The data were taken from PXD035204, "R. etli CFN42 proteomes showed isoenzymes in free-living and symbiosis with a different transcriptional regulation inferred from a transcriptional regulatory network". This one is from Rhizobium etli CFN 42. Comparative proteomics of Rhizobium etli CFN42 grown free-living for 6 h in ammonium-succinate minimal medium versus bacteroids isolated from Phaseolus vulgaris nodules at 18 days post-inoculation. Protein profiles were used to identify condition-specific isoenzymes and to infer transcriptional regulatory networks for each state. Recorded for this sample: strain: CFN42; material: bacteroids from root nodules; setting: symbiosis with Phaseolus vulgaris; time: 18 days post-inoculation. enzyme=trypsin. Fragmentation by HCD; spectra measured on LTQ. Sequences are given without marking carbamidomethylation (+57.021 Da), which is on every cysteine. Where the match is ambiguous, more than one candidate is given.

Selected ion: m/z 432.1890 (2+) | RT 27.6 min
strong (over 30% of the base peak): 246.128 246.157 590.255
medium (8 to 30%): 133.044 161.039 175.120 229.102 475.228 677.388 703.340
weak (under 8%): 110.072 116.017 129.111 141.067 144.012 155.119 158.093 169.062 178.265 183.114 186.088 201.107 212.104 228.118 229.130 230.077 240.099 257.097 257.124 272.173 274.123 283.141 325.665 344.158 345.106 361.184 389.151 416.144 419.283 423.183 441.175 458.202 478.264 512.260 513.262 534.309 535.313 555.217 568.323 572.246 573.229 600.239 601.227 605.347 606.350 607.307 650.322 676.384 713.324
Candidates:
* CIDNDAR | 99%
Modified residues: only the fixed ones; Molecular formula: C32H54N12O14S; Calculated mass: 862.3603 Da; Precursor error: +3.6 ppm; Backbone bonds with an ion: 6 of 6; Organism: Rhizobium etli; Order taken from the database: none
Interpreted peaks: 133.044 = a1 | 158.093 = y1-NH3 | 175.120 = y1 | 229.130 = y2-NH3 | 230.077 = DN internal | 246.128 = a2 | 246.157 = y2 | 274.123 = b2 | 344.158 = y3-NH3 | 345.106 = DND internal | 361.184 = y3 | 389.151 = b3 | 416.144 = DNDA internal | 423.183 = precursor-H2O^2 | 458.202 = y4-NH3 | 475.228 = y4 | 572.246 = y5-H2O | 573.229 = y5-NH3 | 590.255 = y5 | 703.340 = y6